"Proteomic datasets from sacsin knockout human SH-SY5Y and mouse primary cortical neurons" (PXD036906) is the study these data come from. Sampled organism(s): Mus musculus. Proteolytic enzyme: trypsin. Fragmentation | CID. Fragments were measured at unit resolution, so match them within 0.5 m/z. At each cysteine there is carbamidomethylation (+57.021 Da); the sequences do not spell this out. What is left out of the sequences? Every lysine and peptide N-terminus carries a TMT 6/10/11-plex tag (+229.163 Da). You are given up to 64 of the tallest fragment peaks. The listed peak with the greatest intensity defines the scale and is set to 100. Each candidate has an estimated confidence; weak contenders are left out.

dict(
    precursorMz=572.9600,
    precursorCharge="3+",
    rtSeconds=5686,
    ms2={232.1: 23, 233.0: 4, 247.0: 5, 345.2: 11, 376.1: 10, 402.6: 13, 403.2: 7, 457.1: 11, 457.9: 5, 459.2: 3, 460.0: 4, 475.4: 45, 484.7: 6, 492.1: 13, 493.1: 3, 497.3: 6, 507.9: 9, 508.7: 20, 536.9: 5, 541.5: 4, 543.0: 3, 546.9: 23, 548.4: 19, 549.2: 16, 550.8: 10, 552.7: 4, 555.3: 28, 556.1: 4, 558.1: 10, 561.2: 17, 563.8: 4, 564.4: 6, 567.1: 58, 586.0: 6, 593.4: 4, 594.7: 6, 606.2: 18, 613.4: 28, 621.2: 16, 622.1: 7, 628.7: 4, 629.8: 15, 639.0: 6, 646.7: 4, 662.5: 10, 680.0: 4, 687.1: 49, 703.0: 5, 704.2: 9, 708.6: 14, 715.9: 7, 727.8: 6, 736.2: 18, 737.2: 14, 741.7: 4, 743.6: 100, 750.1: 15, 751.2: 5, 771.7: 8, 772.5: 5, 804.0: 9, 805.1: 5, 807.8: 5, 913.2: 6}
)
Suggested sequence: ESGSLTYEEFLGR - 99%
Monoisotopic mass: 1715.8569 Da
Cleavages seen: 9 of 12
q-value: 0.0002
Source protein: RING finger protein 141 (Rnf141, Q99MB7)
Position in protein: 29-41
Protein's organism: Mus musculus
Precursor neutral mass: 1715.858 Da
Annotated peaks: y2+ = 232.1 | y3+ = 345.2 | y6++ = 376.1 | b6++ = 402.6 | y7++ = 457.1 | b7-H2O++ = 475.4 | y4+ = 492.1 | y4+ isotope = 493.1 | y8++ = 507.9 | y9-H2O++ = 555.3 | y9++ = 564.4 | prec-H2O+++ = 567.1 | b9++ = 613.4 | y5+ = 621.2 | y5+ isotope = 622.1 | b10++ = 687.1 | b11++ = 743.6 | y6+ = 750.1 | y6+ isotope = 751.2 | b12++ = 771.7